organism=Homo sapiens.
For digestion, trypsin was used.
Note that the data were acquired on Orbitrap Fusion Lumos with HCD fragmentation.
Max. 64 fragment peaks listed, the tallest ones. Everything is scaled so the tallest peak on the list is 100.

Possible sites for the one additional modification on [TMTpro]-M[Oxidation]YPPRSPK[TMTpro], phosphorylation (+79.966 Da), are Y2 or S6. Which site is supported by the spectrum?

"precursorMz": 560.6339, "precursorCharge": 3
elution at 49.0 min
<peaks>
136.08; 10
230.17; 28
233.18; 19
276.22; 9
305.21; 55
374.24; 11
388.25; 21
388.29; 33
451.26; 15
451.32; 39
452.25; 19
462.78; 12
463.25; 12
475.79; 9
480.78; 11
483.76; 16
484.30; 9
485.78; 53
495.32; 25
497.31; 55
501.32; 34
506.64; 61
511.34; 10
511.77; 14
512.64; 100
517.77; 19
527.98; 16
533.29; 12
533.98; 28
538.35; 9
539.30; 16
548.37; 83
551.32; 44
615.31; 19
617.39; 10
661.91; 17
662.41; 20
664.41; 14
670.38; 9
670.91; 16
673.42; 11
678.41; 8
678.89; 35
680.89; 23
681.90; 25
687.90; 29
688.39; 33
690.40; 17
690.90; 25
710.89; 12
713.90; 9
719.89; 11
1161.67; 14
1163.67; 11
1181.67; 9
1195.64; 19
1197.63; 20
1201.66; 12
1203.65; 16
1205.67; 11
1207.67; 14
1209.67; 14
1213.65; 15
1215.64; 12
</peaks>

The site is S6, and the peptide is written [TMTpro]-M[Oxidation]YPPRS[Phospho]PK[TMTpro]. It is S6, and not Y2, that fits y6^2+ at 533.29 and b2 at 615.31.

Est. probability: 99%
Ions assigned: {"451.32": "y1", "548.37": "y2", "533.29": "y6^2+", "452.25": "b1", "615.31": "b2", "617.39": "y3-H3PO4", "484.30": "y6-H3PO4^2+", "551.32": "b2-CH4SO", "517.77": "b6-H3PO4^2+", "527.98": "precursor-H3PO4^3+", "539.30": "precursor-CH4SO^3+", "136.08": "imm(Y)", "305.21": "cleaved tag"}